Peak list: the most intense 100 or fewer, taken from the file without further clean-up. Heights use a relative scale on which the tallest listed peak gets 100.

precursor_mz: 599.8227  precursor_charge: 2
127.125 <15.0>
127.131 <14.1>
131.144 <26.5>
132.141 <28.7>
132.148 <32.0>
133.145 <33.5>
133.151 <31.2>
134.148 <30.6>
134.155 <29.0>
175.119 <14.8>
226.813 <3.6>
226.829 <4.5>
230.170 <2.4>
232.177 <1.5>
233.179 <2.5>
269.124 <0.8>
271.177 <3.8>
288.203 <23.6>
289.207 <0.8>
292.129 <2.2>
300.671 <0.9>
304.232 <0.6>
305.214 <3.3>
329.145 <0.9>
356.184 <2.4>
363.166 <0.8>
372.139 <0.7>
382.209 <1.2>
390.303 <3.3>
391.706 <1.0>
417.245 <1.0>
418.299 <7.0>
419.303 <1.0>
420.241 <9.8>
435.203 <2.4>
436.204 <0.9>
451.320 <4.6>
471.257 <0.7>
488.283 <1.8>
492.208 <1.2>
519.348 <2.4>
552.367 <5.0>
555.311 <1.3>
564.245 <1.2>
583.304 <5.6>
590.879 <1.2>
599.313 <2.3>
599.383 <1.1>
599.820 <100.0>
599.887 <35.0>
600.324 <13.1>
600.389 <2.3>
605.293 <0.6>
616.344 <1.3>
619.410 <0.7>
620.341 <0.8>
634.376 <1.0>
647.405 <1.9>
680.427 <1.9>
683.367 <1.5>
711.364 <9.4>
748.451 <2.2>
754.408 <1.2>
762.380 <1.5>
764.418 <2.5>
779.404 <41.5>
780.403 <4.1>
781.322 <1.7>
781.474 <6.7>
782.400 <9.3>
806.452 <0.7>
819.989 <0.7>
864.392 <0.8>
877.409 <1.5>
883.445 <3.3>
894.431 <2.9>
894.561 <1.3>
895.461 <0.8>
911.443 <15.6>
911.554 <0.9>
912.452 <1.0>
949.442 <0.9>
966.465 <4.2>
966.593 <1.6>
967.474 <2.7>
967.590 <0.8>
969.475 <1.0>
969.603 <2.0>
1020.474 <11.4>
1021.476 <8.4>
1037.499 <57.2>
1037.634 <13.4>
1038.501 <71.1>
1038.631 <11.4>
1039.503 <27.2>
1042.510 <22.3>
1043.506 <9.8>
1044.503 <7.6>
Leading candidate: [TMTpro]-DYQAELR (secure)
Chemical formula: C46[13C]7H84N12[15N]2O17
Calculated mass: 1197.6314 Da
Error: -0.5 ppm
Share of listed intensity explained: 58%
Bond coverage: 6 of 6
Residues whose order the peaks leave open: none
Fragment annotation:
175.119,y_1
288.203,y_2
417.245,y_3
488.283,y_4
616.344,y_5
779.404,y_6
420.241,b_1
583.304,b_2
711.364,b_3
782.400,b_4
911.443,b_5
271.177,y_2-NH3
471.257,y_4-NH3
762.380,y_6-NH3
555.311,a_2
683.367,a_3
754.408,a_4
883.445,a_5
599.820,precursor++
329.145,QAE internal
363.166,YQA internal
492.208,YQAE internal
305.214,whole tag
127.125,reporter ion
127.131,reporter ion
131.144,reporter ion
132.141,reporter ion
132.148,reporter ion
133.145,reporter ion
133.151,reporter ion
134.148,reporter ion
134.155,reporter ion
289.207,y_2 iso1
600.324,precursor++ iso1
780.403,y_6 iso1
912.452,b_5 iso1

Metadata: The peptides come from proteins digested with trypsin. What were the spectra measured on? Orbitrap Fusion Lumos.